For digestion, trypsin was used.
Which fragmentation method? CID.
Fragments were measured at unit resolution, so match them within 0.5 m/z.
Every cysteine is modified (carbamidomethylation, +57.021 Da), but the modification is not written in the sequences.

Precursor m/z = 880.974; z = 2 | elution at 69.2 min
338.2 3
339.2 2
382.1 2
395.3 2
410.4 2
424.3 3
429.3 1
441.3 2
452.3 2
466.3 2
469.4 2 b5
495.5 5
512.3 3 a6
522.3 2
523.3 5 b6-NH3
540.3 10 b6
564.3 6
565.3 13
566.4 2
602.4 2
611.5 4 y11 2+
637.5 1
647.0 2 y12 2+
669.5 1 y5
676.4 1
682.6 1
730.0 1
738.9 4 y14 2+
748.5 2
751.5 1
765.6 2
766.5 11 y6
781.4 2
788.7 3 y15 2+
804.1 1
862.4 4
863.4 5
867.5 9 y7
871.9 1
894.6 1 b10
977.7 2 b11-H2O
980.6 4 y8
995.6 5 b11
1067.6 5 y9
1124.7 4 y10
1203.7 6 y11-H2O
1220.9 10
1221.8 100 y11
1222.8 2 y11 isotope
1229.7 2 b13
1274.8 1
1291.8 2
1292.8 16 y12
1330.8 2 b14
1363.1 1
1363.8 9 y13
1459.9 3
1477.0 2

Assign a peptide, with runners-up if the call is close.
GQVLAAPGSITPHTEFK[Label:13C(6)15N(2)] (99%)

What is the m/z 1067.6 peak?
The peak at m/z 1067.6 belongs to y9, i.e. the last 9 residues (SITPHTEFK), charge 1+.

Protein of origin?
Elongation factor Tu (tuf, A6QEK0), residues 290 to 306.

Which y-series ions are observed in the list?
y5, y6, y7, y8, y9, y10, y11, y12, y13, y14 and y15.

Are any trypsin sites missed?
None.